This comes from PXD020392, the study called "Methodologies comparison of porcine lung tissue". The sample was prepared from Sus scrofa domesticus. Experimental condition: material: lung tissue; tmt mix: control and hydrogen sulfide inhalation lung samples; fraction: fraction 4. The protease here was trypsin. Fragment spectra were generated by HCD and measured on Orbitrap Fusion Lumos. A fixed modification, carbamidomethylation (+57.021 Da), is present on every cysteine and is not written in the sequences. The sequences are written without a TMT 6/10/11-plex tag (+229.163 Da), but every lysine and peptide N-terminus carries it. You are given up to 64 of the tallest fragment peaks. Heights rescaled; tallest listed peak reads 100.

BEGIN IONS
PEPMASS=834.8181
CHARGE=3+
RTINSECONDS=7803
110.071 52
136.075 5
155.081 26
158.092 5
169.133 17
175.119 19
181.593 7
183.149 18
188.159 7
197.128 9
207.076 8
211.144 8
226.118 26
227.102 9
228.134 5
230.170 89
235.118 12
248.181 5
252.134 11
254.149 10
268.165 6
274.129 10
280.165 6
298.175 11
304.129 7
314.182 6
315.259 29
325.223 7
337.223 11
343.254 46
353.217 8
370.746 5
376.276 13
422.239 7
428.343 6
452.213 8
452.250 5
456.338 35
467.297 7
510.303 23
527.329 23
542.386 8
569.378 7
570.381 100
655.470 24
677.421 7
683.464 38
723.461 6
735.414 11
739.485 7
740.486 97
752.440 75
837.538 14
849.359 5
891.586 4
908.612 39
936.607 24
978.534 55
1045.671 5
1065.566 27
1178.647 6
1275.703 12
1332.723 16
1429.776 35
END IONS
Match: IINLGPVHPGPLSPEPQPVGVR
Match confidence: almost certain
Competing matches: none
Modifications: only the fixed ones; Formula: C112[13C]4H189N30[15N]O30; Theoretical neutral mass: 2501.4321 Da; Precursor neutral mass: 2501.432 Da; Stretches of unproven order: P14-E15, P16-Q17, P18-V21
Peak annotations:
- 110.071: H immonium
- 155.081: int. GP
- 158.092: y1-17
- 169.133: int. PV-28
- 175.119: y1
- 183.149: int. PL-28
- 197.128: int. PV
- 211.144: int. PL
- 226.118: int. PQ
- 227.102: int. PE
- 228.134: int. IN
- 230.170: whole tag
- 235.118: int. HP
- 252.134: int. PGP
- 254.149: int. GPV
- 268.165: int. LGP
- 280.165: int. PLS-18
- 298.175: int. PLS
- 314.182: y3-17
- 315.259: a1
- 343.254: b1
- 353.217: int. PVGV
- 422.239: int. PQPV
- 428.343: a2
- 452.213: int. PEPQ
- 452.250: int. PGPLS
- 456.338: b2
- 510.303: y5-17
- 527.329: y5
- 542.386: a3
- 570.381: b3
- 655.470: a4
- 683.464: b4
- 723.461: b5-17
- 735.414: y7-17
- 740.486: b5
- 752.440: y7
- 837.538: b6
- 908.612: a7
- 936.607: b7
- 978.534: y9
- 1065.566: y10
- 1178.647: y11
- 1275.703: y12
- 1332.723: y13
- 1429.776: y14